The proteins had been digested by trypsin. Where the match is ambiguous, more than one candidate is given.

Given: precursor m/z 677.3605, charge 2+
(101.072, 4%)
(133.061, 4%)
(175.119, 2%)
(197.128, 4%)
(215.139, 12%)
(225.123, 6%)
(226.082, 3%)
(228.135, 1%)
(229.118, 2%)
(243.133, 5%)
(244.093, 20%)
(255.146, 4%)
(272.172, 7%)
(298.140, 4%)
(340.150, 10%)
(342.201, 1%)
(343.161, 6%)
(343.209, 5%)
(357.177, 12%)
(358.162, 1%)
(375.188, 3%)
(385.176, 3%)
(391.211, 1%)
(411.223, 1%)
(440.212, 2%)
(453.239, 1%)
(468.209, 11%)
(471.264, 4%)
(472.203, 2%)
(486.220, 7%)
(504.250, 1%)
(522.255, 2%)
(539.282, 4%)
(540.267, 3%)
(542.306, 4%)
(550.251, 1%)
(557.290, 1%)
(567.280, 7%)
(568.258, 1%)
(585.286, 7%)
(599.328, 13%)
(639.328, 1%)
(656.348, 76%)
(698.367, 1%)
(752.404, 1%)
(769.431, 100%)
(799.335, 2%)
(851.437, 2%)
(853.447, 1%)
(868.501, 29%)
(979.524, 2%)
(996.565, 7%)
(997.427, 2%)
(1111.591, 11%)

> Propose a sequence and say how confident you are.
ELDQVLGGAQAPR, 0.99

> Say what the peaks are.
101.072 Imm-Q
175.119 y1
215.139 a2
225.123 b2-H2O
228.135 internal QV
229.118 internal LD
243.133 b2
244.093 internal DQ
255.146 y2-NH3
272.172 y2
340.150 b3-H2O
343.161 internal DQV
343.209 y3
357.177 internal LDQ
358.162 b3
468.209 b4-H2O
471.264 y4
486.220 b4
542.306 y5
557.290 a5
567.280 b5-H2O
568.258 b5-NH3
585.286 b5
599.328 y6
639.328 y7-NH3
656.348 y7
698.367 b6
752.404 y8-NH3
769.431 y8
868.501 y9
979.524 y10-NH3
996.565 y10
1111.591 y11

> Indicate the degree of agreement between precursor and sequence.
Taking 677.3597 as the calculated m/z, the error equals +1.2 ppm.